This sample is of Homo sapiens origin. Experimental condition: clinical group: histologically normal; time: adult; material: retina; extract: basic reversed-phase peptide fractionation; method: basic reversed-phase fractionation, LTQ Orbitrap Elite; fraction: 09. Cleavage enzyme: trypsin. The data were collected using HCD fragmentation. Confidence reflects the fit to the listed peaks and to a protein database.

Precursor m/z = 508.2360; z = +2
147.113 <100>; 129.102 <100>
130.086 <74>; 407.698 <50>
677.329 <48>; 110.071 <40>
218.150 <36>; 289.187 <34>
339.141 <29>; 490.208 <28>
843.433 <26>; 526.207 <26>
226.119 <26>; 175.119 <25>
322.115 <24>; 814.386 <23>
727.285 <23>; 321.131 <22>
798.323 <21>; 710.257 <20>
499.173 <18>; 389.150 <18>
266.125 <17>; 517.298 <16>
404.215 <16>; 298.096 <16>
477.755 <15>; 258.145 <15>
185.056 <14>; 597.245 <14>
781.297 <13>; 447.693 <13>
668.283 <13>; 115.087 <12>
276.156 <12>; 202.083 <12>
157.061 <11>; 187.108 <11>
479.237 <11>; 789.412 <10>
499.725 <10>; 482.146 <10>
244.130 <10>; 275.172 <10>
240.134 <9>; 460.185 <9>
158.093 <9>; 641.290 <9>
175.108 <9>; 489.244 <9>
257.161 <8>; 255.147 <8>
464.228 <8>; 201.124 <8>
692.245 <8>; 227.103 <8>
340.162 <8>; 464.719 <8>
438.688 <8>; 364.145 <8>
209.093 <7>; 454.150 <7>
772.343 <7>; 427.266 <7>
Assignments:
y1: 147.113
y2: 218.150
y3: 289.187
y4: 404.215
y5: 517.298
y6: 677.329
y7: 814.386
y7 2+: 407.698
y8 2+: 464.719
b2: 202.083
b3: 339.141
b4: 499.173
b6: 727.285
b6 2+: 364.145
b7: 798.323
y1-H2O: 129.102
y1-NH3: 130.086
y2-NH3: 201.124
b2-NH3: 185.056
b3-H2O: 321.131
b3-NH3: 322.115
b4-NH3: 482.146
b6-NH3: 710.257
b7-NH3: 781.297
precursor-NH3 2+: 499.725
int(HC[+57.0215]): 298.096
int(C[+57.0215]LD): 389.150
int(C[+57.0215]LDA): 460.185
int(HC[+57.0215]LD): 526.207
immonium H: 110.071
ID: SNHC[+57.0215]LDAAK
How sure: 99%
Formula: C40H66N14O15S | Precursor error: +2.1 ppm | From protein: GDNF family receptor alpha-2 (GFRA2, O00451) | Protein's organism: Homo sapiens | Residues the ladder does not order: none